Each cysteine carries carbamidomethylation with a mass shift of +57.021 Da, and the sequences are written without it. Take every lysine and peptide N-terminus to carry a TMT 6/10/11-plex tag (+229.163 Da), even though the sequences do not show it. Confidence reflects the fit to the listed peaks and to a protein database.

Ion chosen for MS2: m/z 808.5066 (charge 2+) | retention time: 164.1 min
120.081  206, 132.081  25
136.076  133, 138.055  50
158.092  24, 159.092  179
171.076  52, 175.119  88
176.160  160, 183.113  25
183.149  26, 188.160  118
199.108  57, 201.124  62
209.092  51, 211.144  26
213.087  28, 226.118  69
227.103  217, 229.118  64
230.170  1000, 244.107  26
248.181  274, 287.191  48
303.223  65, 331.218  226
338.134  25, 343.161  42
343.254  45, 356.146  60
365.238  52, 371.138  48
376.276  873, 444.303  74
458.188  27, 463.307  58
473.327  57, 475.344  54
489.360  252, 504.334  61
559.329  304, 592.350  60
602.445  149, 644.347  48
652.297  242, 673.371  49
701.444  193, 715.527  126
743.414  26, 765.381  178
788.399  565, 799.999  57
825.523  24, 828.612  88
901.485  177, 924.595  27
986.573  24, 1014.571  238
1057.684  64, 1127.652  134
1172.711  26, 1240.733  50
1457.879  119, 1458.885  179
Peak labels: y1 376.276, y2 489.360, y3 602.445, y4 715.527, y5 828.612, y7 1057.684, y8 1172.711, b1 331.218, b2 444.303, b3 559.329, b4 673.371, b5 788.399, b6 901.485, b7 1014.571, b8 1127.652, b9 1240.733, a1 303.223, a7 986.573, parent-NH3^2 799.999, internal LD-CO 201.124, internal LD 229.118, internal LDN 343.161, internal LDND 458.188, intact tag 230.170
Matches:
1) TLDNDILLIK: almost certain, 99%
Calculated mass: 1614.9962 Da
Mass error: +1.5 ppm
Intensity explained: 58%
Cleavages seen: 9 of 9
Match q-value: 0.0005
Stretches of unproven order: none

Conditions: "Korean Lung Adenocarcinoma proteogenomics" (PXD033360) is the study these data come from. organism=Homo sapiens. The sample: material: lung tissue; clinical group: never-smoker lung adenocarcinoma without EGFR or ALK alteration; extract: tryptic peptides, high-pH reversed-phase fraction, global proteome; fraction: 2. Protease used: trypsin. The instrument was Q Exactive, and the fragmentation method was HCD.